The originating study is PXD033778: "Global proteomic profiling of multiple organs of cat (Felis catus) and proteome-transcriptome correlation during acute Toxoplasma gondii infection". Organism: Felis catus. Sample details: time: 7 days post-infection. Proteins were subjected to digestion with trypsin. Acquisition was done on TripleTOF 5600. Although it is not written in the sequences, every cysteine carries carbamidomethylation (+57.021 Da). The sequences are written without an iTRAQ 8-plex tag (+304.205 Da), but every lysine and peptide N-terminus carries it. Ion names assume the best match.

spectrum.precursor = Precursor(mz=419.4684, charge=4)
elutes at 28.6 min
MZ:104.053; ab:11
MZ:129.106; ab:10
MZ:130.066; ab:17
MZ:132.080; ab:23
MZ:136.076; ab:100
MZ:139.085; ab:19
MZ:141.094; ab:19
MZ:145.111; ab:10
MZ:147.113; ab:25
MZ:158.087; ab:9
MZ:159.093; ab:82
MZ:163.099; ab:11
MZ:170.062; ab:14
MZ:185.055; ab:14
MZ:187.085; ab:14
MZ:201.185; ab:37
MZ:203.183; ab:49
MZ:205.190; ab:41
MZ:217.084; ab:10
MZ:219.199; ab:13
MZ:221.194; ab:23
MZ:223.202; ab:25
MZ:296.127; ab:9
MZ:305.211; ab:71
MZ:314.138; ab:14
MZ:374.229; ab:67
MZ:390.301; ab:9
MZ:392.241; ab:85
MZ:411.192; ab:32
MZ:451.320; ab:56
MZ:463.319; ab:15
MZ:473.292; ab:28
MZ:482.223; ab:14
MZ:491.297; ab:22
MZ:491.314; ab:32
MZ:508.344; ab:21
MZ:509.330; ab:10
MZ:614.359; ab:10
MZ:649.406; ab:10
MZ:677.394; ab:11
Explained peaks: 451.320 = y1 +K | 508.344 = y2 +G | 392.241 = b1 +S | 491.314 = b2 +V | 677.394 = b3 +W | 463.319 = a2 | 104.053 = immonium M | 159.093 = immonium W | 305.211 = cleaved tag
Call: SVWMDDEGK (99%)
Molecular formula: C59[13C]14H115N17[15N]2O23S | Calculated mass: 1673.8544 Da | Precursor mass error: -5.9 ppm | Cleavages seen: 5 of 8 | Residues whose order the peaks leave open: M4-E7